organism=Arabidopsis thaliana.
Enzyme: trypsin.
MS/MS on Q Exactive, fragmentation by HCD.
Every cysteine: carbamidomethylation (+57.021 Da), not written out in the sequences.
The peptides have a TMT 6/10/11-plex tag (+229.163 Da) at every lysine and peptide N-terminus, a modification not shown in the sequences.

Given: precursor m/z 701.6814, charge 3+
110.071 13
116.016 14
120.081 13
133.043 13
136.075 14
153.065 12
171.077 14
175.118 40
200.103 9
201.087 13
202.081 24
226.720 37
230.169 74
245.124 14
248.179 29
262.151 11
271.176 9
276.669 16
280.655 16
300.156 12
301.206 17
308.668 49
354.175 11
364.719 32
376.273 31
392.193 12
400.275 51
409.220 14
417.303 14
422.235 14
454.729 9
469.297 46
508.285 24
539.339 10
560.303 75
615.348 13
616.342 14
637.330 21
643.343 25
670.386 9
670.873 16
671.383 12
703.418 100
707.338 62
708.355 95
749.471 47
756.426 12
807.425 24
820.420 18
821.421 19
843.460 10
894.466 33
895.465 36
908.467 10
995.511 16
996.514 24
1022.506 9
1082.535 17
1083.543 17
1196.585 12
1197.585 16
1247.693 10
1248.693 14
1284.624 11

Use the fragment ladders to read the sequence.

For the precursor at m/z 701.6814 in charge state 3+, the neutral mass is 2102.022 Da.

For the y series, read from the C-terminus and start from water plus a proton (19.018):
y1 175.118: +156.100 = R
y2 262.151: +87.033 = S
y3 409.220: +147.069 = F
y4 508.285: +99.065 = V
y5 637.330: +129.045 = E
y6 708.355: +71.025 = A
y7 807.425: +99.070 = V
y8 894.466: +87.041 = S
y9 995.511: +101.045 = T
y10 1082.535: +87.024 = S
y11 1196.585: +114.050 = N
From: last y ion; to: whole peptide (MH+); difference: 906.44 = a gap (residues unknown)

From the N-terminus, the b series, with one proton (1.007) as its origin:
b1 301.206: +300.199 = A with the terminal +229.16
b2 400.275: +99.069 = V
b3 560.303: +160.028 = C(+57.02)
b4 707.338: +147.035 = M(+15.99)
b5 820.420: +113.082 = L/I

b 820.420 plus y 1196.585 differs from the neutral mass plus two protons by 87.03 = S

Match = AVCM(+15.99)ISNSTSVAEVFSR, mass (calc.) = 2102.034 Da. These steps cannot tell L from I.

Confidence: very strong
Marked peaks: 120.081 imm F | 133.043 imm C(cam) | 175.118 y1 | 230.169 intact tag | 245.124 y2-17 | 262.151 y2 | 300.156 int VAE | 301.206 b1 | 392.193 y3-17 | 400.275 b2 | 409.220 y3 | 508.285 y4 | 560.303 b3 | 637.330 y5 | 643.343 b4-64 | 707.338 b4 | 708.355 y6 | 756.426 b5-64 | 807.425 y7 | 820.420 b5 | 821.421 b5+i | 843.460 b6-64 | 894.466 y8 | 895.465 y8+i | 995.511 y9 | 1082.535 y10 | 1083.543 y10+i | 1196.585 y11 | 1197.585 y11+i